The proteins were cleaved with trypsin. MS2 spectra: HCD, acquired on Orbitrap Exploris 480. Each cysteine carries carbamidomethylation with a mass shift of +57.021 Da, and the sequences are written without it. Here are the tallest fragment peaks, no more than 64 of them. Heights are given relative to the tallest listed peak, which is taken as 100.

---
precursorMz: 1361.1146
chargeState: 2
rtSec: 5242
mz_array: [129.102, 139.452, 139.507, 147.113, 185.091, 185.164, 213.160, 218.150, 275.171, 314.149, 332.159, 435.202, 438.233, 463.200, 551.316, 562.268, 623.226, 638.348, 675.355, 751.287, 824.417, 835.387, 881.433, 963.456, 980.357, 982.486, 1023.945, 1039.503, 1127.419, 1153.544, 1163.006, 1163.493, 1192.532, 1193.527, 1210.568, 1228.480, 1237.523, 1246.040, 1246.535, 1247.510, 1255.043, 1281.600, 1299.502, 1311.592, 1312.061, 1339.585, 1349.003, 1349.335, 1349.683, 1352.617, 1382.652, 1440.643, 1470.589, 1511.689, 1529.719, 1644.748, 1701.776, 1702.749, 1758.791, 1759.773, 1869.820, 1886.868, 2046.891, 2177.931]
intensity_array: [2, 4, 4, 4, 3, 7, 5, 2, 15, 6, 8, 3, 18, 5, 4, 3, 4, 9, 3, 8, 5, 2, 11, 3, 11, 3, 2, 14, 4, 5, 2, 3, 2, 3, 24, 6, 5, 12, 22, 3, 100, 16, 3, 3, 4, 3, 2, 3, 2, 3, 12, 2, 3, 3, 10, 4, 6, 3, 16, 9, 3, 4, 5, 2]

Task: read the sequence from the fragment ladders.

From precursor m/z 1361.1146 and charge 2+, the neutral mass comes to 2720.215 Da.

y ladder from the C-terminus, baseline water + proton = 19.018:
y1 147.113: +128.095 = K
y2 218.150: +71.037 = A
y3 275.171: +57.021 = G
y4 438.233: +163.062 = Y
y5 551.316: +113.083 = L/I
y6 638.348: +87.032 = S
y? 824.417: +186.069 = tentatively W, or A + D, or E + G, order unknown
y? 881.433: +57.016 = G
y? 982.486: +101.053 = T
y? 1039.503: +57.017 = G
y? 1153.544: +114.041 = N
y? 1210.568: +57.024 = G
y? 1281.600: +71.032 = A
y? 1382.652: +101.052 = T
y? 1529.719: +147.067 = F
y? 1644.748: +115.029 = D
y? 1701.776: +57.028 = G
y? 1758.791: +57.015 = G
y? 1886.868: +128.077 = Q
y? 2046.891: +160.023 = C(+57.02)
y? 2177.931: +131.040 = M
Going from the last y ion to the whole peptide (MH+): 543.29 = unidentified residues

b-ion ladder, read starting at the N-terminus, from a single proton (1.007):
b2 213.160: +212.153 = tentatively L/I + V, order unknown
b? 675.355: +462.195 = unidentified residues
b? 835.387: +160.032 = C(+57.02)
b? 963.456: +128.069 = Q
b? 1192.532: +229.076 = tentatively D + N, order unknown
b? 1339.585: +147.053 = F
b? 1440.643: +101.058 = T
b? 1511.689: +71.046 = A

b 213.160 plus y 2177.931 differs from the neutral mass plus two protons by 331.14 = unidentified residues

The steps fix <gap 212.153><gap 331.14>MCQGGDFTAGNGTG<gap 186.069>SLYGAK, where a mass stands for residues that they leave open. L is written for L/I.

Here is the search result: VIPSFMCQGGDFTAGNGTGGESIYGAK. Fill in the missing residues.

The gap of 212.153 is VI, calculated 212.152.
The gap of 331.14 is PSF, calculated 331.153.
The gap of 186.069 is GE, calculated 186.064.
Total: 2720.221 Da calculated, 2720.215 Da from the precursor.

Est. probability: 99%
Peak identities: 129.102 = y1-H2O; 147.113 = y1; 185.091 = int(PS); 185.164 = a2; 213.160 = b2; 218.150 = y2; 275.171 = y3; 314.149 = int(PSF-H2O); 332.159 = int(PSF); 438.233 = y4; 463.200 = int(PSFM); 551.316 = y5; 638.348 = y6; 675.355 = b6; 751.287 = int(PSFMCQ); 824.417 = y8; 835.387 = b7; 881.433 = y9; 963.456 = b8; 982.486 = y10; 1023.945 = y21^2; 1039.503 = y11; 1153.544 = y12; 1163.006 = y23^2; 1192.532 = b11; 1193.527 = y13-NH3; 1210.568 = y13; 1246.040 = y25-H2O^2; 1246.535 = y25-NH3^2; 1255.043 = y25^2; 1281.600 = y14; 1311.592 = y26^2; 1339.585 = b12; 1352.617 = precursor-NH3^2; 1382.652 = y15; 1440.643 = b13; 1511.689 = b14; 1529.719 = y16; 1644.748 = y17; 1701.776 = y18; 1758.791 = y19; 1869.820 = y20-NH3; 1886.868 = y20; 2046.891 = y21; 2177.931 = y22